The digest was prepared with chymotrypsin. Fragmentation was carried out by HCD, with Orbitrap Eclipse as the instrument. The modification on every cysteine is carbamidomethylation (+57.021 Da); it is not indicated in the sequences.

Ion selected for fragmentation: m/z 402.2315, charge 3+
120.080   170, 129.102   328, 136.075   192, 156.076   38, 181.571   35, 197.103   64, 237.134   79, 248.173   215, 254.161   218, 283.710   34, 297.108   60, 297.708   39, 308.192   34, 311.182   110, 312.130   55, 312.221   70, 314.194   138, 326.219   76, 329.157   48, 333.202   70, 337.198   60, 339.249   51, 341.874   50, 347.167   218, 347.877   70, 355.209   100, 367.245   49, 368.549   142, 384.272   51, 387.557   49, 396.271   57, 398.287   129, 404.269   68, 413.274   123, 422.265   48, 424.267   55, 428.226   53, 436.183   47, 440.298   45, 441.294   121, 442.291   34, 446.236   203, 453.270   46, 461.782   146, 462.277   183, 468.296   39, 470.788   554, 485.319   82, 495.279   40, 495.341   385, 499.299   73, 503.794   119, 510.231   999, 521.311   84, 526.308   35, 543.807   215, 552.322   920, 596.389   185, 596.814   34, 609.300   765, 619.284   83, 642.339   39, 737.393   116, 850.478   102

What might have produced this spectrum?
1. TPRIKVGRDY (confidence 99%)

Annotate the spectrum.
136.075,imm Y
254.161,int. PR
297.108,y2
329.157,int. GRD
337.198,b3-H2O
355.209,b3
367.245,int. PRI
368.549,y9 3+
398.287,int. RIK
428.226,int. VGRD
436.183,y3-NH3
440.298,a4
441.294,int. KVGR
468.296,b4
495.279,y8-NH3 2+
495.341,int. PRIK
503.794,y8 2+
510.231,y4
543.807,y9-NH3 2+
552.322,y9 2+
596.389,b5
609.300,y5
737.393,y6
850.478,y7